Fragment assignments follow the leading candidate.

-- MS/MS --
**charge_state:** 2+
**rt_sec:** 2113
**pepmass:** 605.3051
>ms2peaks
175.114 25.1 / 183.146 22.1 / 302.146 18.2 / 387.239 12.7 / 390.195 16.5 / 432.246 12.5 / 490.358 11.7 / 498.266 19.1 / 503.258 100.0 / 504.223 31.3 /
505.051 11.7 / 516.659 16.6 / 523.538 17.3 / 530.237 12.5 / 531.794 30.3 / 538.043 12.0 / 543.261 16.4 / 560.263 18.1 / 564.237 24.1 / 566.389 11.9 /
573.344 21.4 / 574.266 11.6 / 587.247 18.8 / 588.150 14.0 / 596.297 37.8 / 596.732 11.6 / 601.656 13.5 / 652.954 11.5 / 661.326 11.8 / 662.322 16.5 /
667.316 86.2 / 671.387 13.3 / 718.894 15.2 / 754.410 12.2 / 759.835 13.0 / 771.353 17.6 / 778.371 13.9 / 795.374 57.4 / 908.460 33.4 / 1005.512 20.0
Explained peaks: 302.146 -> b(3)+, 503.258 -> y(9)++, 596.297 -> precursor-H2O++, 667.316 -> y(6)+, 795.374 -> y(7)+, 908.460 -> y(8)+, 1005.512 -> y(9)+
Shortlist:
- FGPLQYNGASR [90%]
Formula: C54H80N16O16 | Calculated mass: 1208.5938 Da | Backbone bonds with an ion: 4 of 10 | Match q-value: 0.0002 | Source protein: Uncharacterized protein (TGME49_309600, A0A125YR84) | Species: Toxoplasma gondii | Order not shown by the fragments: F1-G2, Y6-R11

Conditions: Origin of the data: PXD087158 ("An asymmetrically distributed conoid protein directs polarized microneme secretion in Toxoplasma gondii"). Source organism: Toxoplasma gondii ME49. Conditions of this sample: extract: streptavidin enrichment of biotinylated proteins, in-gel tryptic digest. The peptides come from proteins digested with trypsin.